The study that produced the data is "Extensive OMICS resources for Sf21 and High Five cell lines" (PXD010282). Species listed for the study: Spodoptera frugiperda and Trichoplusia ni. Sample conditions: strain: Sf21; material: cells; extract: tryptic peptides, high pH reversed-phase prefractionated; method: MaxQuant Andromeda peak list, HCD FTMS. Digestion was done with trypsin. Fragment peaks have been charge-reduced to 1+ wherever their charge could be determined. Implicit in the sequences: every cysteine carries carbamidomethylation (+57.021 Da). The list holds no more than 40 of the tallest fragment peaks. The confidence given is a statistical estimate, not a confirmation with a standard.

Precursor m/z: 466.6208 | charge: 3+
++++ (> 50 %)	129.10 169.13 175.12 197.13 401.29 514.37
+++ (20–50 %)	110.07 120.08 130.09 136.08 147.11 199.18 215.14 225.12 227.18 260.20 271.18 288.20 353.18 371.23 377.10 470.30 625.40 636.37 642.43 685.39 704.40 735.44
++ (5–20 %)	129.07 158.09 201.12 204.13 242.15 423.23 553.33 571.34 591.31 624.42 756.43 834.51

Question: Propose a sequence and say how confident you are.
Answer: KLEVTNAQLLLR
Posterior probability: 99%

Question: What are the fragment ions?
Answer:
- 158.09: y1-NH3+
- 175.12: y1+
- 271.18: y2-NH3+
- 288.20: y2+
- 371.23: b3+
- 401.29: y3+
- 470.30: b4+
- 514.37: y4+
- 553.33: b5-H2O+
- 571.34: b5+
- 625.40: y5-NH3+
- 642.43: y5+
- 685.39: b6+
- 756.43: b7+

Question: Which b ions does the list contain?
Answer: b3, b4, b5, b6 and b7.

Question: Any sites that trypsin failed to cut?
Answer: 1, located after K1.

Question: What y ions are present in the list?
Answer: y1, y2, y3, y4 and y5.